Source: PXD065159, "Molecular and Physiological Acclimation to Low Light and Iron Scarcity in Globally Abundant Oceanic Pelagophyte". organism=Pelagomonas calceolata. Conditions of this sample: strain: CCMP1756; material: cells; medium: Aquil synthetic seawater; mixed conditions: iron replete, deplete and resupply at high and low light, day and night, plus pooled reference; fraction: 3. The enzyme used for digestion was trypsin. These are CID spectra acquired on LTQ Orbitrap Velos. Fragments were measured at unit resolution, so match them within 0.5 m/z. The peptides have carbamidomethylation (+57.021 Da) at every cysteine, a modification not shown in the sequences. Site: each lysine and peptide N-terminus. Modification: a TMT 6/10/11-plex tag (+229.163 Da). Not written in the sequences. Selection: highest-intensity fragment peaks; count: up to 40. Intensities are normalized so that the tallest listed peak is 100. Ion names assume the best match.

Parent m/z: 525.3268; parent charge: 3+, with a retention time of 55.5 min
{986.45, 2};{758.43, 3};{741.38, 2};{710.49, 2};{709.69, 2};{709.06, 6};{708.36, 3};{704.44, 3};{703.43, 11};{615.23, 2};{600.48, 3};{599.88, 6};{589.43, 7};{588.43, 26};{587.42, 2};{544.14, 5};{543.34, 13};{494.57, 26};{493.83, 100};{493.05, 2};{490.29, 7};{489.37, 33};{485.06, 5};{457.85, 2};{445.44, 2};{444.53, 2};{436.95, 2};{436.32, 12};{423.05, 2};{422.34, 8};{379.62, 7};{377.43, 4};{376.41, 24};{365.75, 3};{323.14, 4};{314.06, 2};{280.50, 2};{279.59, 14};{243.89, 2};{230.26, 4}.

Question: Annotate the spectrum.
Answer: y1 +K = 376.41, y2 +I = 489.37, y3 +V = 588.43, y4 +D = 703.43, b3^2 +RGD = 279.59, b4^2 +S = 323.14, b5 +L = 758.43, b6^2 +L = 436.32, b7 +D = 986.45, b7^2 = 493.83, b8^2 +V = 543.34, b9^2 +I = 599.88, b5-17 = 741.38, y1+i = 377.43, y2+i = 490.29, y3+i = 589.43, y4+i = 704.44

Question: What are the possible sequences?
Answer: RGDSLLDVIK
Posterior probability: 99%

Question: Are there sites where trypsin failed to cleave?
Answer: It contains 1, located after R1.